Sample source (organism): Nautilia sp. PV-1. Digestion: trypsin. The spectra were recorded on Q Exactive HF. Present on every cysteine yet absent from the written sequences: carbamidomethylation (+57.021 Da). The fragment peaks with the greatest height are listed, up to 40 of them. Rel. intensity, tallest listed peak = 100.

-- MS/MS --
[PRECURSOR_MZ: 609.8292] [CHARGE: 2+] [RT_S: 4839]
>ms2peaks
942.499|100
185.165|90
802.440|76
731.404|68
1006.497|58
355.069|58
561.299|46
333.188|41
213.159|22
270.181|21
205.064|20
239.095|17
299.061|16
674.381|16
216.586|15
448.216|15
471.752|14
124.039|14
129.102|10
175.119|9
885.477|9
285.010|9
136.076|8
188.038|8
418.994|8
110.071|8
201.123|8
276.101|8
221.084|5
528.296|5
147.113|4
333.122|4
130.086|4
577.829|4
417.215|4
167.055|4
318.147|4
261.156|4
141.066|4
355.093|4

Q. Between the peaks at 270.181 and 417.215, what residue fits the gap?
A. It works out to 147.034, which fits methionine (M) with oxidation (residue mass 147.035).

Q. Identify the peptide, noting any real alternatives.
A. VIGM[+15.9949]AGILDSAR, 0.99

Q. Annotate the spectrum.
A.
175.119 y1
185.165 a2
205.064 int GM[+15.9949]
213.159 b2
270.181 b3
276.101 int GM[+15.9949]A
318.147 int IGM[+15.9949]
333.122 int GM[+15.9949]AG
333.188 y3
417.215 b4
448.216 y4
561.299 y5
577.829 p-CH4SO++
674.381 y6
731.404 y7
802.440 y8
885.477 y9-CH4SO
942.499 y10-CH4SO
1006.497 y10

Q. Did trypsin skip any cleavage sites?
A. None present.